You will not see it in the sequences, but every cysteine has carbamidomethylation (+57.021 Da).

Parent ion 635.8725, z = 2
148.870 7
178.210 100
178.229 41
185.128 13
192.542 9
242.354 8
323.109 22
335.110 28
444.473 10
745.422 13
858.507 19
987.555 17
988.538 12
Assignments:
- 185.128: b2
- 745.422: y5
- 858.507: y6
- 987.555: y7
Proposed sequence: LAVEILNK(+114.04)EK
Posterior probability: 80%
Lower-ranked matches: LAVEILNKEK(+114.04) (prob. 10%)
Localization is not certain.

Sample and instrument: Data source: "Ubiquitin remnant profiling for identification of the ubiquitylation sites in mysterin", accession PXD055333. The specimen is from Homo sapiens. Experimental condition: strain: HEK293T; material: cells; genotype: mysterin RING finger and ATPase mutant (H4014N/K2426A/K2775A) overexpression; extract: K-ε-GG ubiquitin remnant peptide enrichment. For digestion, trypsin was used. The mass spectrometer used was Orbitrap Fusion Lumos, with HCD as the fragmentation method.